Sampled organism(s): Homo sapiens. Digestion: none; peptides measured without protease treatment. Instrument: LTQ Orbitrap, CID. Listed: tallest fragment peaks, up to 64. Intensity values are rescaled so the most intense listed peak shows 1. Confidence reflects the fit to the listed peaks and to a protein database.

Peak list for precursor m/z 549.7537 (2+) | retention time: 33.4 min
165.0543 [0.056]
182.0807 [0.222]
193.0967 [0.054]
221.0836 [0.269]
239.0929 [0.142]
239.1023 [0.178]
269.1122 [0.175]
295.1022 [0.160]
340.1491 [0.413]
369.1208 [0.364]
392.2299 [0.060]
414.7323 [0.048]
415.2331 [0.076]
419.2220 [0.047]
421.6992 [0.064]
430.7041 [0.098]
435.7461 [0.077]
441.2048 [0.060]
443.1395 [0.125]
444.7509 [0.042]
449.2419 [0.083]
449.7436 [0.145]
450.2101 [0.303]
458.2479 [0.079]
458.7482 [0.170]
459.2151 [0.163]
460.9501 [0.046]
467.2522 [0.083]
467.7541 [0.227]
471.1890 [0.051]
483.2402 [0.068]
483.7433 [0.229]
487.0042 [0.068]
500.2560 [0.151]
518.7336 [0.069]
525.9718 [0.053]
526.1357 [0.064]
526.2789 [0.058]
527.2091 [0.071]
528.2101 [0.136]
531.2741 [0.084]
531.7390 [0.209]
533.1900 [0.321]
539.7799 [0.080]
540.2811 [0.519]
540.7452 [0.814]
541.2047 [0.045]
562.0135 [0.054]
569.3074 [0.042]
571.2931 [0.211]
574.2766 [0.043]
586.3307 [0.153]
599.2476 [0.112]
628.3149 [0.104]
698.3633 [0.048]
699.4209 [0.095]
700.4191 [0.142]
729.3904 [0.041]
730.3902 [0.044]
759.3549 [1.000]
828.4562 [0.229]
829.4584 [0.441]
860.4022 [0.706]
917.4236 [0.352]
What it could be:
- RGASQAGMTGY | 99%
Modified residues: none | Chemical formula: C44H71N15O16S | Calculated monoisotopic mass: 1097.4924 Da | Error: +0.4 ppm | Backbone bonds with an ion: 6 of 10 | Neutral mass: 1097.493 Da
Ion assignments: y1 +Y 182.08 | y2 +G 239.10 | y3 +T 340.15 | y4 +M 471.19 | y5 +G 528.21 | y6 +A 599.25 | b5 500.26 | b6 +A 571.29 | b7 +G 628.31 | b8 +M 759.35 | b9 +T 860.40 | b9^2+ 430.70 | b10 +G 917.42 | b10^2+ 459.22 | b9-H2O^2+ 421.70 | b10-H2O^2+ 450.21 | parent-H2O^2+ 540.75